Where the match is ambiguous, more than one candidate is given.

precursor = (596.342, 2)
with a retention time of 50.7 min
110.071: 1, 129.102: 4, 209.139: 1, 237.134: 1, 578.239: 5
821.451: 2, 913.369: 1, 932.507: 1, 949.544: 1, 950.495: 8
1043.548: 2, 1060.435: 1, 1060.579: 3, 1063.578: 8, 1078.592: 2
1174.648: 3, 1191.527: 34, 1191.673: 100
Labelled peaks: y6 at 821.45; y7 at 950.50; y8 at 1063.58; b8 at 1060.58; b8-NH3 at 1043.55; p at 1191.67
Suggested sequence: KLEERIYQI, probability 90%
Mods: none
Monoisotopic mass: 1190.6659 Da
Explained intensity: 69%
Cleavages seen: 4 of 8
Protein: Synaptonemal complex central element protein 2 (SYCE2, Q6PIF2)
Position in protein: 109-117
Observed mass: 1190.669 Da
Order taken from the database: E4-Q8

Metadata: Sample species: Homo sapiens. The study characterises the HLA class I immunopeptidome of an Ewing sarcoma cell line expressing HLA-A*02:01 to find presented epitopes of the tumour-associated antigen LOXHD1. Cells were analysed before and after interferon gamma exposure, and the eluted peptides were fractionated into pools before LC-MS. Sample conditions: run type: fraction series; strain: SK-N-MC expressing HLA-A*02:01; material: cells; health: Ewing sarcoma; treatment: untreated; extract: HLA class I peptides (bb7.2 immunoprecipitation); fraction: 10. The peptides went into the measurement without being digested by a protease. Instrument for these spectra: Orbitrap Fusion.